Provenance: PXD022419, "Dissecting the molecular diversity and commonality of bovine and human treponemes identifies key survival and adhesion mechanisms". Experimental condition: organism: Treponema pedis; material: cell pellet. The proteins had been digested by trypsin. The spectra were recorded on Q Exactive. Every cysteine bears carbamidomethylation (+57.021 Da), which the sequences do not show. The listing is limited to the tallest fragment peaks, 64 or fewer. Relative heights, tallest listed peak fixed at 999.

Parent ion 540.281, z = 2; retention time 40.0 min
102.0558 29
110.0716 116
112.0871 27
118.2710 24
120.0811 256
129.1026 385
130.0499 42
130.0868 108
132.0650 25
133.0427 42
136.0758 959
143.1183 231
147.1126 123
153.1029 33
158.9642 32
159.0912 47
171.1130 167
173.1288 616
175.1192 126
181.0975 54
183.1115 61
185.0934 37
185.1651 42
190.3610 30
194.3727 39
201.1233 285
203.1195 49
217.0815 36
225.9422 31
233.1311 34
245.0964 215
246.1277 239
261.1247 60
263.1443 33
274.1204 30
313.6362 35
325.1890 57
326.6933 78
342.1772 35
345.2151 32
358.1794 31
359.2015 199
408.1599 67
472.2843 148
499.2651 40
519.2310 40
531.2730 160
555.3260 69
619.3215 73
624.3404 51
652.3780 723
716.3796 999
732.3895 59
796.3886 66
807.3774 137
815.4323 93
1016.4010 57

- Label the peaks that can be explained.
  112.0871 imm. R-NH3 | 136.0758 imm. Y | 173.1288 a2 | 175.1192 y1 | 183.1115 b2-H2O | 185.0934 int(PS) | 201.1233 b2 | 245.0964 int(PM(ox)) | 261.1247 int(YP) | 342.1772 y3-NH3 | 358.1794 int(PM(ox)I) | 359.2015 y3 | 408.1599 int(YPM(ox)) | 472.2843 y4 | 531.2730 parent-H2O++ | 555.3260 y5-CH4SO | 619.3215 y5 | 652.3780 y6-CH4SO | 716.3796 y6

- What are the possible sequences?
  * SLYPM(ox)IPSR (0.99)